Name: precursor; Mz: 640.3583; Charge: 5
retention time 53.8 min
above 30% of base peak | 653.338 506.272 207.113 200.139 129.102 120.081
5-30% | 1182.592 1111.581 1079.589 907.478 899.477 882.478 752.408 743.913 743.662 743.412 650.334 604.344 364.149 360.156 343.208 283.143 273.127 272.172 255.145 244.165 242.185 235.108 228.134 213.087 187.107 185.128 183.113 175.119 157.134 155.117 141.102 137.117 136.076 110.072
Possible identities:
1) NISFNDKKFVIKPIDKKAPDFVFYAPR (0.90)
Modified residues: none | Elemental formula: C153H233N37O38 | Theoretical neutral mass: 3196.7437 Da | Precursor mass error: +3.6 ppm | Intensity explained: 64% | Backbone bonds with an ion: 10 of 26 | Measured neutral mass: 3196.755 Da
Assigned peaks:
* 200.139 = a2
* 653.338 = y5
* 506.272 = y4
* 120.081 = imm. F
* 207.113 = SF-CO internal
* 343.208 = y3
* 136.076 = imm. Y
* 228.134 = b2
* 882.478 = y15++
* 235.108 = SF internal
* 272.172 = y2
* 752.408 = y6
* 899.477 = y7
* 255.145 = y2-NH3
* 213.087 = PD internal
* 1182.592 = y10
* 242.185 = IK internal
* 175.119 = y1
* 360.156 = PDF internal

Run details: Sample organism: Homo sapiens. The sample: strain: MCF-7; material: cell lysate; method: SILAC, Q Exactive; silac pair: MCF-7 vs MCF-7 control. Proteins were subjected to digestion with trypsin. Peptide fragmentation: HCD.